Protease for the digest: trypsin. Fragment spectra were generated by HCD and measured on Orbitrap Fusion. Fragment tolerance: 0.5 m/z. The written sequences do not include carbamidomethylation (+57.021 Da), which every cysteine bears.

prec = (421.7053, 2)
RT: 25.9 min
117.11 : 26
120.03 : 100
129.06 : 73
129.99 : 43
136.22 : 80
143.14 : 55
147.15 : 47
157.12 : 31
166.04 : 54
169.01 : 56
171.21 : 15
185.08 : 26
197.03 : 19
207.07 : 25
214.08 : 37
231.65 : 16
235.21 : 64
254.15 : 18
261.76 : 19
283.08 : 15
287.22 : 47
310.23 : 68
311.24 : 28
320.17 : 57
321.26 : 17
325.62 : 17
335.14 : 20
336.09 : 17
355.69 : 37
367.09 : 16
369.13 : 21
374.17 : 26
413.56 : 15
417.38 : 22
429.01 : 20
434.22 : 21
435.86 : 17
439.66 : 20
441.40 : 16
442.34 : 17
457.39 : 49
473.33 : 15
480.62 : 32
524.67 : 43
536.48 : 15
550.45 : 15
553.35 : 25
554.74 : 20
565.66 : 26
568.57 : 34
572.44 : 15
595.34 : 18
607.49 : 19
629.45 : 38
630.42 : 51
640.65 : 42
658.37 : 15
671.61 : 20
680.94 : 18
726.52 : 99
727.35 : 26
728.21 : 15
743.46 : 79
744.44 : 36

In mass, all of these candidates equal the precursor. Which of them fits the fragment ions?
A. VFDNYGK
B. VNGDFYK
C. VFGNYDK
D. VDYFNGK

The peptide is VNGDFYK (B).

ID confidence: 0.99
Interpreted peaks:
- 120.03: imm F
- 136.22: imm Y
- 743.46: y6
- 310.23: y2
- 457.39: y3
- 147.15: y1
- 629.45: y5
- 214.08: b2
- 744.44: y6 M+1
- 369.13: b4-NH3
- 197.03: b2-NH3
- 254.15: b3-NH3
- 572.44: y4